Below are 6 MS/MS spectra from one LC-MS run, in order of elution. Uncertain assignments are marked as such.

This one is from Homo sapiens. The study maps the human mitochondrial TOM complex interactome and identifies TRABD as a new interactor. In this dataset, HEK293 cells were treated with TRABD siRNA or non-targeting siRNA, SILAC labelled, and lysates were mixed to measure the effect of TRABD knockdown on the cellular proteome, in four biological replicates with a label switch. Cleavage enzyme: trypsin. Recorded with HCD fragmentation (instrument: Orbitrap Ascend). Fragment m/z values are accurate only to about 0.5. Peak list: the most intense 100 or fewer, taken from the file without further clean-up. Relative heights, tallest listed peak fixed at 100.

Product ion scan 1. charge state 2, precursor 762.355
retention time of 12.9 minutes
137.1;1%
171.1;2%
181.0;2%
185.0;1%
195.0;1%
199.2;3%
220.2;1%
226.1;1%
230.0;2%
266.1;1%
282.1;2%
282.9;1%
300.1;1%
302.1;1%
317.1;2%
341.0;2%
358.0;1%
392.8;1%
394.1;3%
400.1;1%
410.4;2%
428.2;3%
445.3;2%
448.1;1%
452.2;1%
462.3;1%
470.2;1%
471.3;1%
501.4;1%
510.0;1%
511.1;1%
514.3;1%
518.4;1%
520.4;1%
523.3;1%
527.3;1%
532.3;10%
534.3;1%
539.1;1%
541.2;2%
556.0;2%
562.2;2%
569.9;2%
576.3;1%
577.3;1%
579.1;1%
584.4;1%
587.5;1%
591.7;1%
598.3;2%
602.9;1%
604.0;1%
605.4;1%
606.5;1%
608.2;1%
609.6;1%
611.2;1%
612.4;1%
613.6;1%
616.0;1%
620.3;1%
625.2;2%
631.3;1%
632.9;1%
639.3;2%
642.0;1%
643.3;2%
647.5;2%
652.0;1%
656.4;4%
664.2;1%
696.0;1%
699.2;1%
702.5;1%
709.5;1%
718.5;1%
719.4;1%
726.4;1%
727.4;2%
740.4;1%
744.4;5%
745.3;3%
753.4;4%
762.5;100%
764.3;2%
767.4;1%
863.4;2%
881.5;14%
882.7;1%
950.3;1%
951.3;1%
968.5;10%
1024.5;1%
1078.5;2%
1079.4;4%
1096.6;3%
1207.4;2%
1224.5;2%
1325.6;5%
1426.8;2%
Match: PTTQQSPQDEQEK[+8.0142]
Reliability: 99%
Monoisotopic mass: 1522.6991 Da
Share of listed intensity explained: 22%
Observed mass: 1522.695 Da
Peak labels: 171.1 -> a2, 199.2 -> b2, 300.1 -> b3, 392.8 -> y6++, 410.4 -> b4-H2O, 428.2 -> b4, 523.3 -> y4-H2O, 541.2 -> y4, 639.3 -> y5-NH3, 643.3 -> b6, 656.4 -> y5, 740.4 -> b7, 753.4 -> p-H2O++, 767.4 -> y6-NH3, 881.5 -> y7, 882.7 -> y7 13C, 968.5 -> y8, 1096.6 -> y9, 1325.6 -> y11, 1426.8 -> y12

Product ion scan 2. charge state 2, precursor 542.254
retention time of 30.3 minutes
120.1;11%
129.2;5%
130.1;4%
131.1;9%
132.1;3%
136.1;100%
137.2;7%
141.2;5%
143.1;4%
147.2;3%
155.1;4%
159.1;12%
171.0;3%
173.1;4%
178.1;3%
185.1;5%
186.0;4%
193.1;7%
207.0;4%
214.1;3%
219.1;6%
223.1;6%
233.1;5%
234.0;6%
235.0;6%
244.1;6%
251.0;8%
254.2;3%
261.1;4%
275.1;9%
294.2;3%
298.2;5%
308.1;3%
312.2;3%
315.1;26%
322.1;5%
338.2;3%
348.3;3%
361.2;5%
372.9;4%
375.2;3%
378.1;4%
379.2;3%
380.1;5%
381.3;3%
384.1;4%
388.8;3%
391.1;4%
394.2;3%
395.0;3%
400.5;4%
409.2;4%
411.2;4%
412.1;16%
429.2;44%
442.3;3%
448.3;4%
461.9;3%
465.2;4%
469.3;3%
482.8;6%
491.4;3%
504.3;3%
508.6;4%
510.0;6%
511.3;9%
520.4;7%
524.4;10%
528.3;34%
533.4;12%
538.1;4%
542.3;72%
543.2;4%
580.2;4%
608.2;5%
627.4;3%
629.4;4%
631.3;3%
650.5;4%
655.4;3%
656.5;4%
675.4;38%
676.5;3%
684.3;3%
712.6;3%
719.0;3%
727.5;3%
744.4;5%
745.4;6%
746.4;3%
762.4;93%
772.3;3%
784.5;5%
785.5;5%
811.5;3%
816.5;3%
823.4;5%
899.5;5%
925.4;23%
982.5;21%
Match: TGYSFVNC[+57.0215]K[+8.0142]
Reliability: 99%
Monoisotopic mass: 1082.4946 Da
Share of listed intensity explained: 57%
Observed mass: 1082.493 Da
Peak labels: 120.1 -> immonium F, 131.1 -> a2, 136.1 -> immonium Y, 141.2 -> b2-H2O, 155.1 -> y1, 159.1 -> b2, 294.2 -> a3, 298.2 -> y2-NH3, 315.1 -> y2, 322.1 -> b3, 409.2 -> b4, 411.2 -> y3-H2O, 412.1 -> y3-NH3, 429.2 -> y3, 511.3 -> y4-NH3, 528.3 -> y4, 533.4 -> p-H2O++, 655.4 -> b6, 675.4 -> y5, 676.5 -> y5 13C, 744.4 -> y6-H2O, 745.4 -> y6-NH3, 746.4 -> y6-NH3 13C, 762.4 -> y6, 925.4 -> y7, 982.5 -> y8

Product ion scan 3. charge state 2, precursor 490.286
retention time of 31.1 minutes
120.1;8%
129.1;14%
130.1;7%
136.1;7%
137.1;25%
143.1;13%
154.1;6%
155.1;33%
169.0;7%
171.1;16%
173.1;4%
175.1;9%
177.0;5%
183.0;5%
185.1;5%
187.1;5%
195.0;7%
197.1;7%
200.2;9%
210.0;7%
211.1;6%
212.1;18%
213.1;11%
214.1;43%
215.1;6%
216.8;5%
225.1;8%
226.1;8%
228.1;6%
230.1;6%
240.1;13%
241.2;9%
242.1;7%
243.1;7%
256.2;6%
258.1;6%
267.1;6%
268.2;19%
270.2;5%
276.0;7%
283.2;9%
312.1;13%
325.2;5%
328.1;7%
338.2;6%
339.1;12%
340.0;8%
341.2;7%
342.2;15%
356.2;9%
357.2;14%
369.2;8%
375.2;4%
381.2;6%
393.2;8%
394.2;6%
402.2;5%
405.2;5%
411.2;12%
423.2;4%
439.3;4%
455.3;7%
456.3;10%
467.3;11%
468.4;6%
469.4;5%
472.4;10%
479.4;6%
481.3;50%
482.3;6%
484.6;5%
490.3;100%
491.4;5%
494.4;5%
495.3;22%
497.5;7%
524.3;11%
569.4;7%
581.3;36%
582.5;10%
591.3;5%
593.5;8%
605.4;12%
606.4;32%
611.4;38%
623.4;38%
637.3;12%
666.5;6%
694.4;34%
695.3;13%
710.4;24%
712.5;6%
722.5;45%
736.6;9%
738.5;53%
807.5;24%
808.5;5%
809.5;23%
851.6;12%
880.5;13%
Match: QEVQNLIK[+8.0142]
Reliability: 99%
Monoisotopic mass: 978.5589 Da
Share of listed intensity explained: 32%
Observed mass: 978.557 Da
Peak labels: 137.1 -> y1-H2O, 155.1 -> y1, 230.1 -> a2, 240.1 -> b2-H2O, 258.1 -> b2, 268.2 -> y2, 339.1 -> b3-H2O, 357.2 -> b3, 381.2 -> y3, 467.3 -> b4-H2O, 481.3 -> p-H2O++, 495.3 -> y4, 581.3 -> b5-H2O, 582.5 -> b5-H2O 13C, 623.4 -> y5, 694.4 -> b6-H2O, 695.3 -> b6-H2O 13C, 722.5 -> y6, 851.6 -> y7

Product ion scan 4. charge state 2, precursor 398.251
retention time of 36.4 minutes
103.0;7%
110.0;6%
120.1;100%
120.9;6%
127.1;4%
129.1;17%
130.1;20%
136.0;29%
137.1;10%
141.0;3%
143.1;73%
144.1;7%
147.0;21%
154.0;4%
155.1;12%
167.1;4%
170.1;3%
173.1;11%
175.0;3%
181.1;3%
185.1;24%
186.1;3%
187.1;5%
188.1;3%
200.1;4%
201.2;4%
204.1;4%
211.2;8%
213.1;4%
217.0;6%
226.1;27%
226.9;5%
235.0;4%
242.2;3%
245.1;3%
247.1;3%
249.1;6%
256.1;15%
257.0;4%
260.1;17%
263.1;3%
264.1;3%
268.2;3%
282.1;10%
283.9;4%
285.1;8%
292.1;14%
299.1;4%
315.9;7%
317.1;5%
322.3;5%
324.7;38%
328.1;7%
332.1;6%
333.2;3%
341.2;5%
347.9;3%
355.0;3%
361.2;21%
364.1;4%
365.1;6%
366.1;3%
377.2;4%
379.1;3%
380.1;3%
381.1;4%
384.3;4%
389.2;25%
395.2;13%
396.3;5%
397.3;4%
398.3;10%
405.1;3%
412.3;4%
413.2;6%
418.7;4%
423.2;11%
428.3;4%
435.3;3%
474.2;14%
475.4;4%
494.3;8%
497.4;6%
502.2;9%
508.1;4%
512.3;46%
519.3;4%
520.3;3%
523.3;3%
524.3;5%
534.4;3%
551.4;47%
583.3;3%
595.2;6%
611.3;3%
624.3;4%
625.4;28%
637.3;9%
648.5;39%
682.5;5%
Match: IAVEVVR[+10.0083]
Reliability: 60%
Next best: VALGHGLK picked at isotope +1 (prob. 10%)
Observed mass: 794.487 Da
Peak labels under the best match: 185.1 -> y1 or b2, 256.1 -> a3, 389.2 -> p-H2O++, 395.2 -> b4-H2O, 396.3 -> b4-H2O 13C, 413.2 -> b4, 494.3 -> b5-H2O or y4-H2O, 512.3 -> y4, 682.5 -> y6

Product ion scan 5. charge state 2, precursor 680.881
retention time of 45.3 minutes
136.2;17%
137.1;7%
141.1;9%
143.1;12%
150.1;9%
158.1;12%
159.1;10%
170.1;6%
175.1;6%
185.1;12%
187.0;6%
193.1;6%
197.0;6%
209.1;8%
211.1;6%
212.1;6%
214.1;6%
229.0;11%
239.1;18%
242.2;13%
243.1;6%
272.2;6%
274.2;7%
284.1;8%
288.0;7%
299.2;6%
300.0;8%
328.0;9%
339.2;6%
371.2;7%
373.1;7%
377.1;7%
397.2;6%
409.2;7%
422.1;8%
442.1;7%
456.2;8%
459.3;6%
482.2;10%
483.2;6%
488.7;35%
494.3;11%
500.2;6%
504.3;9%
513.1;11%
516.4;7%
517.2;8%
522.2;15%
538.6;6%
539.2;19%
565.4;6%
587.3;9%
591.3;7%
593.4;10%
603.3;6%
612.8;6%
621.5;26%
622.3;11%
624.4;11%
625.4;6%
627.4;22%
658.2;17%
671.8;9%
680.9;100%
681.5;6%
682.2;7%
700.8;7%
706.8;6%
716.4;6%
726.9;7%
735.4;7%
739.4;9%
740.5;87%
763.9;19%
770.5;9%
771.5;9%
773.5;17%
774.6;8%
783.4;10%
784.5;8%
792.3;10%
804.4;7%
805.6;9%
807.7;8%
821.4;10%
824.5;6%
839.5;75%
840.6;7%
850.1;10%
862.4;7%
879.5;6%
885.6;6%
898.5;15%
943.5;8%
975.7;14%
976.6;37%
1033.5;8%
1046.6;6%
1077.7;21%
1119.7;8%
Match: LGITHVLNAAEGR[+10.0083]
Reliability: 99%
Monoisotopic mass: 1359.7498 Da
Share of listed intensity explained: 37%
Observed mass: 1359.747 Da
Peak labels: 143.1 -> a2, 185.1 -> y1, 242.2 -> y2, 284.1 -> b3, 371.2 -> y3, 442.1 -> y4, 488.7 -> y9++, 494.3 -> a5, 504.3 -> b5-H2O, 522.2 -> b5, 603.3 -> b6-H2O, 621.5 -> b6, 622.3 -> b6 13C, 624.4 -> y12++, 627.4 -> y6, 716.4 -> b7-H2O, 740.5 -> y7, 839.5 -> y8, 840.6 -> y8 13C, 976.6 -> y9, 1077.7 -> y10, 1119.7 -> b11

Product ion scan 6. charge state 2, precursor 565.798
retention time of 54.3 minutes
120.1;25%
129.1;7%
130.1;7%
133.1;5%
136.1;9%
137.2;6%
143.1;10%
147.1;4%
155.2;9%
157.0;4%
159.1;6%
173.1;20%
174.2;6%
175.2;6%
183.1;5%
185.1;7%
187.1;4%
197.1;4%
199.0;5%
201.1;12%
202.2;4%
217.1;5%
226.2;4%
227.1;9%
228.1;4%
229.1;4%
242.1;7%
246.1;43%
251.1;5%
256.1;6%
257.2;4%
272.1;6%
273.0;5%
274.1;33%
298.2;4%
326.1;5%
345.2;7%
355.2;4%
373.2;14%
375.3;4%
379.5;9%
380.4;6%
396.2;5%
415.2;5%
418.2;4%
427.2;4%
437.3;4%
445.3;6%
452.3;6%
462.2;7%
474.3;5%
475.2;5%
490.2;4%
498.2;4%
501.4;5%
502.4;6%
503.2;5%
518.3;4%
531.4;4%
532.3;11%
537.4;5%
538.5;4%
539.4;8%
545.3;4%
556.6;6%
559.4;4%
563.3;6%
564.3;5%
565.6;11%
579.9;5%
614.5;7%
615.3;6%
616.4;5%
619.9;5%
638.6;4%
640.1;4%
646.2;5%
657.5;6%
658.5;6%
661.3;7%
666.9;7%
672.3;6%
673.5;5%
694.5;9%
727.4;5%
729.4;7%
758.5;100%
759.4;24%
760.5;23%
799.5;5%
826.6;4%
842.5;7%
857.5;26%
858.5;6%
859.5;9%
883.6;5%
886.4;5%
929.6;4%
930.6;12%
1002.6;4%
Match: C[+57.0215]LVPEVTFR[+10.0083]
Reliability: 99%
Monoisotopic mass: 1129.5829 Da
Share of listed intensity explained: 39%
Observed mass: 1129.581 Da
Peak labels: 120.1 -> immonium F, 133.1 -> a1, 185.1 -> y1, 246.1 -> a2, 256.1 -> b2-H2O, 274.1 -> b2, 345.2 -> a3, 355.2 -> b3-H2O, 373.2 -> b3, 452.3 -> b4-H2O, 532.3 -> y4, 661.3 -> y5, 758.5 -> y6, 759.4 -> y6 13C, 857.5 -> y7, 858.5 -> y7 13C